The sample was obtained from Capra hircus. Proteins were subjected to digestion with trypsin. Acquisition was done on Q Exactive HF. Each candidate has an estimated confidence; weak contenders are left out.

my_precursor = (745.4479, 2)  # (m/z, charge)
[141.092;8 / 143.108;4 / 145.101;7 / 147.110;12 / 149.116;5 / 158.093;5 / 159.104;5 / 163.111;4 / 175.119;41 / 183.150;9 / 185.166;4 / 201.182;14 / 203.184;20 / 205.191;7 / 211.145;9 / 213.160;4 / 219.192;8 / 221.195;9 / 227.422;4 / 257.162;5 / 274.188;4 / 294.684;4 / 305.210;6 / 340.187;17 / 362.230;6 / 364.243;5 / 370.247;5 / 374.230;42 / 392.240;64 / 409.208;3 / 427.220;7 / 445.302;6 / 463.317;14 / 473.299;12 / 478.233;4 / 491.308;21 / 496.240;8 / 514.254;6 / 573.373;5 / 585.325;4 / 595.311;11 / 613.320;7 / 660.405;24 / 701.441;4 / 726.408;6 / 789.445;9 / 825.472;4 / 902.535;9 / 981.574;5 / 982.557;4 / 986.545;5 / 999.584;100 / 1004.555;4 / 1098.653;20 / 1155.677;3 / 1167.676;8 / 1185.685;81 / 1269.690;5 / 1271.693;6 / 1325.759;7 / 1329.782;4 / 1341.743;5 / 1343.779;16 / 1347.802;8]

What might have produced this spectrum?
[+304.2054]-SVPLESSVLVR
Chance of being right: 99%

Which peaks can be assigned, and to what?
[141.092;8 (?) / 143.108;4 (?) / 145.101;7 (?) / 147.110;12 (?) / 149.116;5 (?) / 158.093;5 (y1-NH3) / 159.104;5 (?) / 163.111;4 (?) / 175.119;41 (y1) / 183.150;9 (PL-CO internal) / 185.166;4 (VL-CO internal) / 201.182;14 (?) / 203.184;20 (?) / 205.191;7 (?) / 211.145;9 (PL internal) / 213.160;4 (VL internal) / 219.192;8 (?) / 221.195;9 (?) / 227.422;4 (?) / 257.162;5 (y2-NH3) / 274.188;4 (y2) / 294.684;4 (?) / 305.210;6 (?) / 340.187;17 (PLE internal) / 362.230;6 (?) / 364.243;5 (?) / 370.247;5 (y3-NH3) / 374.230;42 (?) / 392.240;64 (b1) / 409.208;3 (?) / 427.220;7 (PLES internal) / 445.302;6 (?) / 463.317;14 (a2) / 473.299;12 (b2-H2O) / 478.233;4 (?) / 491.308;21 (b2) / 496.240;8 (?) / 514.254;6 (PLESS internal) / 573.373;5 (y5) / 585.325;4 (?) / 595.311;11 (?) / 613.320;7 (PLESSV internal) / 660.405;24 (y6) / 701.441;4 (b4) / 726.408;6 (?) / 789.445;9 (y7) / 825.472;4 (?) / 902.535;9 (y8) / 981.574;5 (y9-H2O) / 982.557;4 (y9-NH3) / 986.545;5 (b7-H2O) / 999.584;100 (y9) / 1004.555;4 (b7) / 1098.653;20 (y10) / 1155.677;3 (?) / 1167.676;8 (?) / 1185.685;81 (?) / 1269.690;5 (?) / 1271.693;6 (?) / 1325.759;7 (?) / 1329.782;4 (?) / 1341.743;5 (?) / 1343.779;16 (?) / 1347.802;8 (?)]

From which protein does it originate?
Basement membrane-specific heparan sulfate proteoglycan core protein (A0A8C2SDJ3), residues 2416 to 2426; it is shared, with other genes numbering 1.

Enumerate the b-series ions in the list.
b1, b2, b4 and b7.

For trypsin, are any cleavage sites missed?
None.

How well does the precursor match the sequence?
That is an error of -0.4 ppm, since the calculated m/z is 745.4482.